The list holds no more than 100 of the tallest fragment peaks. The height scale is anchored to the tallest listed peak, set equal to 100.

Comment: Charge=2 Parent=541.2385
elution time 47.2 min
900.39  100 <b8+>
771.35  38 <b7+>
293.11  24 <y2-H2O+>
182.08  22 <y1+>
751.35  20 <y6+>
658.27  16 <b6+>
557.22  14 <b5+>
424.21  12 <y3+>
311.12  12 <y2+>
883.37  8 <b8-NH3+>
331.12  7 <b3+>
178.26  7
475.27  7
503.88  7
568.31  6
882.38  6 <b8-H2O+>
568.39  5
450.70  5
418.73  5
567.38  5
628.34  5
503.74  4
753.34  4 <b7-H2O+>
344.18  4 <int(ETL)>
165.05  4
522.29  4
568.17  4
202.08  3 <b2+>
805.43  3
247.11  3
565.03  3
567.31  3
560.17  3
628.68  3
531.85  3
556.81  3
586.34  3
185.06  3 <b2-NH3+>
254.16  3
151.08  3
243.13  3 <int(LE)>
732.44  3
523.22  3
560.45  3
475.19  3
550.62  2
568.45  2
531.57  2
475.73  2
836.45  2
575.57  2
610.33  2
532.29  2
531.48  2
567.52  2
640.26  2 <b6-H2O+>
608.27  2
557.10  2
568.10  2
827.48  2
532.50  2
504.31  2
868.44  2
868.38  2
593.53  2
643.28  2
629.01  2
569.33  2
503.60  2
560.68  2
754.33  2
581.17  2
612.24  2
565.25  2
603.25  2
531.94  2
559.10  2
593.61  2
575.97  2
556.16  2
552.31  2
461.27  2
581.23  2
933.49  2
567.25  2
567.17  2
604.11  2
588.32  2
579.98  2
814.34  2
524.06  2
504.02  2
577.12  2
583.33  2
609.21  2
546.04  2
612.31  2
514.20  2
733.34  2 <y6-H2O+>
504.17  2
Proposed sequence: NSEPETLEY (confidence 99%)
Modifications: none
Mass error: +1.2 ppm
Bond coverage: 6 of 8
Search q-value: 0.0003
Protein: Diacylglycerol kinase delta (DGKD, Q16760)
Protein positions: 749-757
Residues whose order the peaks leave open: N1-S2, P4-E5

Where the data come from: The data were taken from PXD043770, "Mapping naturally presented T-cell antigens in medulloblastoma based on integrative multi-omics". The biological material was derived from Homo sapiens. Experimental condition: material: brain tumor tissue; clinical group: medulloblastoma; extract: HLA class I immunoprecipitation (W6/32). Peptides analyzed as is, no protease digest. Spectra were recorded on Orbitrap Fusion Lumos using CID fragmentation.